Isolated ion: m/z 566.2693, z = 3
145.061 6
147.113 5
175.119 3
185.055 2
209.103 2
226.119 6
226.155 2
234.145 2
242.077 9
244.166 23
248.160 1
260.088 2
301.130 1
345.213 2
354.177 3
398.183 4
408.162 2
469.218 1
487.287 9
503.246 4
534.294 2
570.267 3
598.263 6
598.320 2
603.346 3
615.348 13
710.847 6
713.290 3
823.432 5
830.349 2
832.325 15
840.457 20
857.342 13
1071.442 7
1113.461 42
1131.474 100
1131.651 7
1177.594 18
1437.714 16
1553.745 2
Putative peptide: GSDPYHAEPQQAATPK (confidence 0.99)
PTMs: none; Error: +0.5 ppm; Matched intensity: 43%; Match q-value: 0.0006; Protein match: Protein PRRC2C (Prrc2c, Q3TLH4); Taxon: Mus musculus; Observed mass: 1695.786 Da
Ion assignments:
- 244.17: y2
- 840.46: y8
- 1177.59: y11
- 1437.71: y13
- 857.34: b8
- 615.35: y6
- 487.29: y5
- 242.08: b3-H2O
- 598.26: internal-PYHAE
- 710.85: y13-NH3++
- 145.06: b2
- 147.11: y1
- 823.43: y8-NH3
- 398.18: internal-PYH
- 354.18: internal-PQQ
- 226.16: y2-H2O
- 345.21: y3
- 598.32: y6-NH3
- 260.09: b3
- 469.22: internal-PYHA

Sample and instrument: Material from Mus musculus was analysed. Proteolytic enzyme: trypsin. Run on Q Exactive HF. The peak lists were processed by MaxQuant, which moves fragments of known charge to their 1+ m/z.